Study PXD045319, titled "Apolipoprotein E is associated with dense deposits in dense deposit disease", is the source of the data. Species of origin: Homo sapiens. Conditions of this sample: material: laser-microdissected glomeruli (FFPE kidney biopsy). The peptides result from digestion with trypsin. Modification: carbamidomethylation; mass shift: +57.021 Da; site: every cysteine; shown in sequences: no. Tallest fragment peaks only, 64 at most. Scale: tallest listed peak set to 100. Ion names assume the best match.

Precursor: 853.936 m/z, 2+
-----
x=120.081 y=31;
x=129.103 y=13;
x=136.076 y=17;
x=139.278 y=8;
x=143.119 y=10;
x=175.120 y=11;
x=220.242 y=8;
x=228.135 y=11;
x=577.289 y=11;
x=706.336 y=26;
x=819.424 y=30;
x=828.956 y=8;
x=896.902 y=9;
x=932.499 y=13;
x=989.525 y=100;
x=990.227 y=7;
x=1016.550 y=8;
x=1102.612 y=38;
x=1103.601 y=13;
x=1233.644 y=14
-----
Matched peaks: 175.120 y(1) +R, 577.289 y(5), 706.336 y(6) +Q[Deamidated], 819.424 y(7) +L, 932.499 y(8) +L, 989.525 y(9) +G, 1102.612 y(10) +L, 1233.644 y(11) +M
Assignment: GSLDTMLGLLQ[Deamidated]SDLSR
Estimated confidence: firm, 98%
Explained intensity: 63%
Protein's organism: Homo sapiens
Precursor neutral mass: 1705.857 Da
Order not shown by the fragments: G1-T5, S12-S15